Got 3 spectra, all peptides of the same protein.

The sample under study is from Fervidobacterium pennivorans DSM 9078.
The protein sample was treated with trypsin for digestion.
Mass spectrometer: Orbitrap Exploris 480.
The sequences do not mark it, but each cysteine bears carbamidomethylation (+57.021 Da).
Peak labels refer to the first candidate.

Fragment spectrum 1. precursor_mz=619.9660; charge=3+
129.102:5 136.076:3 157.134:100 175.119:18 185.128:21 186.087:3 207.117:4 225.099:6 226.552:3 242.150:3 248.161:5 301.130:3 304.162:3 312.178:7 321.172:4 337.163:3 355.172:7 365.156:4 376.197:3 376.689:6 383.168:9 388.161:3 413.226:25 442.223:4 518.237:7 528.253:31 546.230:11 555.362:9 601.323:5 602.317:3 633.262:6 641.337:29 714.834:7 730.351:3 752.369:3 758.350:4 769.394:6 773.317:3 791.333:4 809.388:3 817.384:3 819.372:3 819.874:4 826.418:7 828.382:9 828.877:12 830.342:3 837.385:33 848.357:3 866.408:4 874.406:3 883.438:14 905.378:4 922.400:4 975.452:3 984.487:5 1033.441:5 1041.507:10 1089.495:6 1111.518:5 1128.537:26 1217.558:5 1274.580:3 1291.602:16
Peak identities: 175.119 y1 | 312.178 y2 | 413.226 y3 | 207.117 y3++ | 528.253 y4 | 641.337 y5 | 321.172 y5++ | 769.394 y6 | 826.418 y7 | 883.438 y8 | 442.223 y8++ | 984.487 y9 | 1041.507 y10 | 1128.537 y11 | 1291.602 y12 | 714.834 y13++ | 758.350 y14++ | 837.385 y16++ | 185.128 b2 | 242.150 b3 | 730.351 b7 | 817.384 b8 | 874.406 b9 | 975.452 b10 | 1089.495 b12 | 1217.558 b13 | 752.369 y6-NH3 | 376.197 y6-H2O++ | 376.689 y6-NH3++ | 809.388 y7-NH3 | 866.408 y8-NH3 | 1111.518 y11-NH3 | 1274.580 y12-NH3 | 828.382 y16-H2O++ | 828.877 y16-NH3++ | 157.134 a2 | 186.087 GQ internal | 225.099 SH internal | 301.130 HY internal | 383.168 GTSH internal | 388.161 SHY internal | 136.076 Y immonium
Best hit: AIGTSHYSGTGGQLDTHR
Probability: 99%

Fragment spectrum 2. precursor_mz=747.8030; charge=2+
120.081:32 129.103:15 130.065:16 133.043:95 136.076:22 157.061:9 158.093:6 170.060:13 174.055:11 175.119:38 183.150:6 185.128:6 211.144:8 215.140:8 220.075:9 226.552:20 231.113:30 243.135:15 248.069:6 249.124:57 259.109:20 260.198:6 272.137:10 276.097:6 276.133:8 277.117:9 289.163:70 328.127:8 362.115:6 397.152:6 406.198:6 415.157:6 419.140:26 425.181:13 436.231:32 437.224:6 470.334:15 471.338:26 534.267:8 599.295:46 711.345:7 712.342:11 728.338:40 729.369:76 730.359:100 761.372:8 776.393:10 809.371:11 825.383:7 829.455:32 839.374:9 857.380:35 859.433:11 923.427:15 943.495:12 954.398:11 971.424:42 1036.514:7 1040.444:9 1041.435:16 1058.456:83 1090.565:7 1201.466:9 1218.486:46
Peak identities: 175.119 y1 | 289.163 y2 | 436.231 y3 | 599.295 y4 | 728.338 y5 | 857.380 y6 | 971.424 y7 | 1058.456 y8 | 1218.486 y9 | 277.117 b2 | 158.093 y1-NH3 | 272.137 y2-NH3 | 839.374 y6-H2O | 954.398 y7-NH3 | 1040.444 y8-H2O | 1041.435 y8-NH3 | 1201.466 y9-NH3 | 259.109 b2-H2O | 419.140 b3-H2O | 249.124 a2 | 220.075 CS-CO internal | 248.069 CS internal | 362.115 CSN internal | 425.181 YFN internal | 120.081 F immonium | 133.043 C(cam) immonium | 136.076 Y immonium
Best hit: EFCSNEEYFNR
Probability: 99%

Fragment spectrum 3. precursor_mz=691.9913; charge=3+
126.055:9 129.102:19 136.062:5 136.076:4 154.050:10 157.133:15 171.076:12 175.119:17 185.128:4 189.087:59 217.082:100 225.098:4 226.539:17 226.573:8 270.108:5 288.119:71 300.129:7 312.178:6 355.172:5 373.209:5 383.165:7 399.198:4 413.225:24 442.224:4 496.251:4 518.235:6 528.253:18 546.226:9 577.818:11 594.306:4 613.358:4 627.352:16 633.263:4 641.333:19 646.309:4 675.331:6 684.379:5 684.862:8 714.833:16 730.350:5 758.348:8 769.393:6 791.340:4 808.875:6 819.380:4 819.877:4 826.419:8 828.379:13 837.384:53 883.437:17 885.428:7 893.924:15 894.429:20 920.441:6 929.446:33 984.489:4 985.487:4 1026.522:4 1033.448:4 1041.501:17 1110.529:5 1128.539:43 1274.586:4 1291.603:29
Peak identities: 175.119 y1 | 312.178 y2 | 413.225 y3 | 528.253 y4 | 641.333 y5 | 769.393 y6 | 826.419 y7 | 883.437 y8 | 442.224 y8++ | 984.489 y9 | 1041.501 y10 | 1128.539 y11 | 1291.603 y12 | 714.833 y13++ | 758.348 y14++ | 808.875 y15++ | 837.384 y16++ | 893.924 y17++ | 929.446 y18++ | 217.082 b2 | 288.119 b3 | 646.309 b7 | 1033.448 b10 | 1110.529 y11-H2O | 1274.586 y12-NH3 | 828.379 y16-H2O++ | 920.441 y18-H2O++ | 270.108 b3-H2O | 189.087 a2 | 157.133 AI-CO internal | 185.128 AI internal | 225.098 SH internal | 383.165 GTSH internal | 136.076 Y immonium | 894.429 y17++ 13C | 985.487 y9 13C
Best hit: SEAIGTSHYSGTGGQLDTHR
Probability: 99%

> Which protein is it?
Acetyl-CoA hydrolase (Ferpe_0634, H9UB70).

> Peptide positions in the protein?
EFCSNEEYFNR (63-73), SEAIGTSHYSGTGGQLDTHR (319-338), AIGTSHYSGTGGQLDTHR (321-338).

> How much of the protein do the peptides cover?
31 of 427 residues (7%).